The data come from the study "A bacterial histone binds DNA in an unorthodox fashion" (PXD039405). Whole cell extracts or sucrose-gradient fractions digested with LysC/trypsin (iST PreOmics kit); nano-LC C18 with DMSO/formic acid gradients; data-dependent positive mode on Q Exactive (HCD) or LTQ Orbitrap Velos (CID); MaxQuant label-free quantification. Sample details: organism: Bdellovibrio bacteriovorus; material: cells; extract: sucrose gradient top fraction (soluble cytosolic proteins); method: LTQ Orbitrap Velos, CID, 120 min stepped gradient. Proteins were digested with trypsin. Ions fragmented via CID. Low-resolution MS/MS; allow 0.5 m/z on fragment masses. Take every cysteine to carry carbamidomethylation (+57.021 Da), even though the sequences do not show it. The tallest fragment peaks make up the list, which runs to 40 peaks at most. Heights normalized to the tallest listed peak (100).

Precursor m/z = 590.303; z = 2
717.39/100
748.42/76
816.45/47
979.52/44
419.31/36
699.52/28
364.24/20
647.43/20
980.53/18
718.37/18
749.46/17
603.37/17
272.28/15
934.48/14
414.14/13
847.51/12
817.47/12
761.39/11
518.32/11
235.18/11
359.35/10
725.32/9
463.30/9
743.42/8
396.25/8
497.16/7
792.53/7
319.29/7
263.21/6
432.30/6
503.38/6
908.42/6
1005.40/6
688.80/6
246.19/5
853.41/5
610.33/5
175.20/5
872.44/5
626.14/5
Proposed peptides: {"SSASVTEVFPR": "99%"}
Elemental formula: C51H82N14O18 | Share of listed intensity explained: 38% | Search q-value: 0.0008 | Source protein: Lipoprotein ABC transporter permease (B9G79_03545, A0A1Z3N5F9) | Protein positions: 91-101
Fragment matches: 246.19: b3, 272.28: y2, 414.14: b5-H2O, 419.31: y3, 432.30: b5, 503.38: y9++, 518.32: y4, 647.43: y5, 743.42: b8-H2O, 748.42: y6, 749.46: y6 M+1, 761.39: b8, 847.51: y7, 908.42: b9, 934.48: y8